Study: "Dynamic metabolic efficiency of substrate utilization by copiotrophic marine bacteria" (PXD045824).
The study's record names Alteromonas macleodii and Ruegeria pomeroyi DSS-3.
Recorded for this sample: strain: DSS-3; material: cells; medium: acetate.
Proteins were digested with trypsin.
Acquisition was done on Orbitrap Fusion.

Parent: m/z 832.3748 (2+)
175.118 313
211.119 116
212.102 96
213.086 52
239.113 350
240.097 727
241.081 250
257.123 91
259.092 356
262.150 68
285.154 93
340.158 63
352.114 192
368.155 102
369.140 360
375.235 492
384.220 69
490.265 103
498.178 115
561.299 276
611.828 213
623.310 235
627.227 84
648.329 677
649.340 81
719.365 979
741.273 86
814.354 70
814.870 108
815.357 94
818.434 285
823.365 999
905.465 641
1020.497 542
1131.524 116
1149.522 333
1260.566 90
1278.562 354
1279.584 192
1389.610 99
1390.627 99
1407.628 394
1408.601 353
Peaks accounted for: 175.12 y(1)+, 239.11 b(2)-H2O+, 240.10 b(2)-NH3+, 241.08 internal EE-H2O, 257.12 b(2)+, 259.09 internal EE, 262.15 y(2)+, 368.16 b(3)-H2O+, 369.14 b(3)-NH3+, 375.24 y(3)+, 490.27 y(4)+, 498.18 b(4)-NH3+, 561.30 y(5)+, 627.23 b(5)-NH3+, 648.33 y(6)+, 719.37 y(7)+, 741.27 b(6)-H2O+, 818.43 y(8)+, 823.37 parent-H2O++, 905.47 y(9)+, 1020.50 y(10)+, 1131.52 y(11)-H2O+, 1149.52 y(11)+, 1260.57 y(12)-H2O+, 1278.56 y(12)+, 1389.61 y(13)-H2O+, 1407.63 y(13)+
Ranked matches:
- QQEEEDSVASADLSR (prob. 0.99)
Elemental formula: C65H106N20O31
Bond coverage: 13 of 14
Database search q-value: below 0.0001
Organism: Ruegeria pomeroyi
Measured neutral mass: 1662.735 Da